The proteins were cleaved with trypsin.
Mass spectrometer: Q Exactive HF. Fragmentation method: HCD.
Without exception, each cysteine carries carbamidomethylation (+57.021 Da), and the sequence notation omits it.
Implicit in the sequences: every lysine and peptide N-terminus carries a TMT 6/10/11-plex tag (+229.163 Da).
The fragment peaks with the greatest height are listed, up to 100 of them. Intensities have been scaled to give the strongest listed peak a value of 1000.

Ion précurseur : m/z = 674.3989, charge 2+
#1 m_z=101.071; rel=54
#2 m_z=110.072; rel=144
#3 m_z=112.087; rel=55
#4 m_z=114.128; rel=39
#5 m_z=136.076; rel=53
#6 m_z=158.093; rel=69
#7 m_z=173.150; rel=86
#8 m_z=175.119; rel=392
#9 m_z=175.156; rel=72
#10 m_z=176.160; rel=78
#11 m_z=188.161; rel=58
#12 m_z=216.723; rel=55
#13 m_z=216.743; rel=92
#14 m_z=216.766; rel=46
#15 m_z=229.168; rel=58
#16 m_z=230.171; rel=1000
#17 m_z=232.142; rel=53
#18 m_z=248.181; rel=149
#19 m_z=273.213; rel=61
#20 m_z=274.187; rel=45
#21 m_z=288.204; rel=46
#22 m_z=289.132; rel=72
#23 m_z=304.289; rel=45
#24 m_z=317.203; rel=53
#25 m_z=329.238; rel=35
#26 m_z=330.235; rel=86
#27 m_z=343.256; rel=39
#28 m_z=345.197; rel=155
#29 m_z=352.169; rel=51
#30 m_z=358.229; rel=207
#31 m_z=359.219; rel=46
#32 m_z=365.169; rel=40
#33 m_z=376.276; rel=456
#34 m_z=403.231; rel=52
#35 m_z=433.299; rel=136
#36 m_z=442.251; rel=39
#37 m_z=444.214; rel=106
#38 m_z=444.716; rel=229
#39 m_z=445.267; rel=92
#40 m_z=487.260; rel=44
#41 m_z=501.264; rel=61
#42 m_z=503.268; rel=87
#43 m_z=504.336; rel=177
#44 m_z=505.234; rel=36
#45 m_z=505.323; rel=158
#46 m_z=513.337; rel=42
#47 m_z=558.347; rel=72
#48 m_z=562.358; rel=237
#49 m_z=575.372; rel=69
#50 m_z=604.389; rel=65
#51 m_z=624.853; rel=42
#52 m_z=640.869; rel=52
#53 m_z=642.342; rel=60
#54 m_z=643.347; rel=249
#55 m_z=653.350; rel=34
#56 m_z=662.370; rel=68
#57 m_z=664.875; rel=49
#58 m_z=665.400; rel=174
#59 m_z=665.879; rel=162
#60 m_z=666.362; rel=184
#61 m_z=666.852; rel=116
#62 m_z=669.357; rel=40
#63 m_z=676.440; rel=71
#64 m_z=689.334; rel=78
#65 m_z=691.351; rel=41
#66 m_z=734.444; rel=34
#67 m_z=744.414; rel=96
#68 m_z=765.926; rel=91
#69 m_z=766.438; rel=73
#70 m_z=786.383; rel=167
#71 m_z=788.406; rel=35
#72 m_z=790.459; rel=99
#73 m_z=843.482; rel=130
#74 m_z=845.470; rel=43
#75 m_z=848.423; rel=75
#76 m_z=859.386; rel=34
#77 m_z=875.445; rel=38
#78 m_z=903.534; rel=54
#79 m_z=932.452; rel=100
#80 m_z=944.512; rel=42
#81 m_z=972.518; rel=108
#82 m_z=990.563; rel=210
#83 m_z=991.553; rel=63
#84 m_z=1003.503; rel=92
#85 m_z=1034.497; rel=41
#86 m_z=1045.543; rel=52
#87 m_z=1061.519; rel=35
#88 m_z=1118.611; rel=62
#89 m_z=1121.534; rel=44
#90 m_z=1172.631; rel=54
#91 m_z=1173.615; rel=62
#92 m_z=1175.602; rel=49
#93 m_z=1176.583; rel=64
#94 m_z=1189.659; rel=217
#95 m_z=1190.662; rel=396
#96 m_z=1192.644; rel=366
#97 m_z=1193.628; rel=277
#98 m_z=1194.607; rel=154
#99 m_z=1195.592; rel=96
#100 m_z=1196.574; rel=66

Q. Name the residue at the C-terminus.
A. Lysine [K].

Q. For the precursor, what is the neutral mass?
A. Neutral mass = 2 × (m/z − 1.00728) = 1346.783 Da.

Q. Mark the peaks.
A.
101.071	Imm-Q
230.171	intact tag
330.235	a1
358.229	b1
376.276	y1
445.267	b2
505.323	y2
558.347	b3
604.389	y3
665.400	precursor-H2O++
665.879	precursor-NH3++
744.414	b5
790.459	y5
843.482	b6
903.534	y6
972.518	b7
990.563	y7

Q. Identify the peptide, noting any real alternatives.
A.
1) QSLDAVEK 0.99

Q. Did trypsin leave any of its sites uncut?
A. No.